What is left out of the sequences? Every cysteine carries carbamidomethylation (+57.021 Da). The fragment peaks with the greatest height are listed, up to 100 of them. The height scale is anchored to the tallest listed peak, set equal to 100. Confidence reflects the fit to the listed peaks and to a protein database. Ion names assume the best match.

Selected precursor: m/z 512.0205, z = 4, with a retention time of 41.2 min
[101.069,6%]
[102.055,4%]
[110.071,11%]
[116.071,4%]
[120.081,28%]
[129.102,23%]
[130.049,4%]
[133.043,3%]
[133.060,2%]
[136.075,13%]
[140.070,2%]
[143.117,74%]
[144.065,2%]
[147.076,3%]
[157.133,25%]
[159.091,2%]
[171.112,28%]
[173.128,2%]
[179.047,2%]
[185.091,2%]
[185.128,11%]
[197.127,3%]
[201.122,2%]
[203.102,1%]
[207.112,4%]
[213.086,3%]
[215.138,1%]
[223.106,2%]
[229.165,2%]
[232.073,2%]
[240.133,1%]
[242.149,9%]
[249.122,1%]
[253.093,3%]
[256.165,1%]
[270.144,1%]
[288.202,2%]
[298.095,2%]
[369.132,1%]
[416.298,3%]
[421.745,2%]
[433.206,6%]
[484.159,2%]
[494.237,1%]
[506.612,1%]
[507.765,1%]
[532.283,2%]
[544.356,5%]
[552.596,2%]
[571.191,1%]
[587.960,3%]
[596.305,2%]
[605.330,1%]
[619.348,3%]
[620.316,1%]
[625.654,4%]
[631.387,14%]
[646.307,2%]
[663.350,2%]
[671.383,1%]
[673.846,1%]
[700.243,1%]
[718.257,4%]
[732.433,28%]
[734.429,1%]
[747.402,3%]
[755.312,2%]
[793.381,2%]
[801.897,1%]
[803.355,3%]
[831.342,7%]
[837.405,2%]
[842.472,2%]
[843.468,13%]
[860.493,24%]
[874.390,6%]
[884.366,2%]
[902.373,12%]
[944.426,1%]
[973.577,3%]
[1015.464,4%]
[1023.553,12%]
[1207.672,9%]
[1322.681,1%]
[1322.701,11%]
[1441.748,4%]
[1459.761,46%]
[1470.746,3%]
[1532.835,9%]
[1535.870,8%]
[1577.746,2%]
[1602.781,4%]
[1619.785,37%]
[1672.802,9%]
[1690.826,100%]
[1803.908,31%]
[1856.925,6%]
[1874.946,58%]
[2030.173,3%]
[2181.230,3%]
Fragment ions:
288.202 y2 +RI
416.298 y3 +K
544.356 y4 +Q
631.387 y5 +S
732.433 y6 +T
860.493 y7 +Q
973.577 y8 +I
1207.672 y10 +SF
1322.701 y11 +D
1459.761 y12 +H
1619.785 y13 +C
1690.826 y14 +A
1803.908 y15 +I
1874.946 y16 +A
625.654 y16 3+
663.350 y17 3+ +L
171.112 b2 +GL
242.149 b3 +A
843.468 y7-NH3
421.745 y7-H2O 2+
1441.748 y12-H2O
1672.802 y14-H2O
837.405 y14-NH3 2+
1856.925 y16-H2O
143.117 a2
507.765 precursor-NH3 4+
157.133 internal LA-CO
185.128 internal LA
232.073 internal AC
253.093 internal HD
256.165 internal AIA
298.095 internal CH
369.132 internal ACH
484.159 internal ACHD
101.069 imm Q
110.071 imm H
120.081 imm F
133.043 imm C(cam)
Proposed peptide: GLAIACHDSFIQTSQKRI - high, 99%
Mods: only the fixed ones | Calculated monoisotopic mass: 2044.0524 Da | Cleavages seen: 15 of 17 | Protein: Protein S100-A11 (S100a11, P50543) | Location: 81-98 | Observed mass: 2044.053 Da | Order taken from the database: S9-F10, R17-I18

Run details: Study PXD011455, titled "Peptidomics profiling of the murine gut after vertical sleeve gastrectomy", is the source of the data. Origin (species): Mus musculus. Keep in mind that nobody digested this sample with a protease before measuring it. Measured on Q Exactive.